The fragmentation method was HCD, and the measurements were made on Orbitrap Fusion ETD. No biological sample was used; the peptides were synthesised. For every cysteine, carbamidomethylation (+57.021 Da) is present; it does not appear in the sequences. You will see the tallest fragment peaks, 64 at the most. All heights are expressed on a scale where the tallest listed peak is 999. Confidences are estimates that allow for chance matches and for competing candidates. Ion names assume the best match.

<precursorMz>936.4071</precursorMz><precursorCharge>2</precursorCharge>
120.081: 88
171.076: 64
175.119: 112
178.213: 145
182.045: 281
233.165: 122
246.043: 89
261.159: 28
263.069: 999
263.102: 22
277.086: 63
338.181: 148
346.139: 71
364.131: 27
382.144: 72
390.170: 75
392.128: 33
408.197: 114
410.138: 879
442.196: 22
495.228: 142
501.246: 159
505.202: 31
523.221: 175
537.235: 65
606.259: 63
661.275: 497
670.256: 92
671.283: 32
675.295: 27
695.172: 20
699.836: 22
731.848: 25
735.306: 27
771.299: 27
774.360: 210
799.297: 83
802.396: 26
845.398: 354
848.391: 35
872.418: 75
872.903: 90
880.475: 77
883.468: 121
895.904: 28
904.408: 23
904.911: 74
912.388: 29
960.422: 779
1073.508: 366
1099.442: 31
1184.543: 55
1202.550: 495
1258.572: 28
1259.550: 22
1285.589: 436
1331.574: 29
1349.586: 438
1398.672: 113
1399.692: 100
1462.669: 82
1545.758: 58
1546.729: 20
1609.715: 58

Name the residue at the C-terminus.
Arginine (R)

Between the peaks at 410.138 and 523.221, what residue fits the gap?
Taking the difference yields 113.083, in agreement with leucine or isoleucine (L/I), residue mass 113.084.

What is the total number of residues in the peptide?
A total of 14 residues.

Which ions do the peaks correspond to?
175.12 = y1 +R | 338.18 = y2 +Y | 501.25 = y3 +Y | 661.28 = y4 +C | 774.36 = y5 +I | 845.40 = y6 +A | 960.42 = y7 +D | 1073.51 = y8 +I | 1202.55 = y9 +E | 1349.59 = y10 +M(ox) | 675.30 = y10++ | 1462.67 = y11 +I | 263.07 = b2 +DM(ox) | 410.14 = b3 +F | 523.22 = b4 +I | 670.26 = b5 +M(ox) | 799.30 = b6 +E | 912.39 = b7 +I | 1184.54 = y9-H2O | 1285.59 = y10-CH4SO | 1331.57 = y10-H2O | 1398.67 = y11-CH4SO | 1545.76 = y12-CH4SO | 346.14 = b3-CH4SO | 392.13 = b3-H2O | 606.26 = b5-CH4SO | 735.31 = b6-CH4SO | 848.39 = b7-CH4SO | 382.14 = a3 | 495.23 = a4 | 771.30 = a6 | 904.41 = precursor-CH4SO++ | 233.17 = int FI-CO | 261.16 = int FI | 277.09 = int M(ox)E | 390.17 = int IM(ox)E | 408.20 = int M(ox)FI | 505.20 = int M(ox)EID | 537.24 = int FIM(ox)E | 120.08 = immonium F | 1399.69 = y11-CH4SO isotope

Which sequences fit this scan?
  DM(ox)FIM(ox)EIDAICYYR	very strong

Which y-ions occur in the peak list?
y1, y2, y3, y4, y5, y6, y7, y8, y9, y10 and y11.

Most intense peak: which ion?
What appears at m/z 263.069 is b2, namely the first 2 residues (DM), charge 1+.

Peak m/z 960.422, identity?
The peak at m/z 960.422 is y7: the last 7 residues (DAICYYR), charge 1+.

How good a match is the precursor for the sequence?
The computed m/z is 936.4043; the error is therefore +3.0 ppm.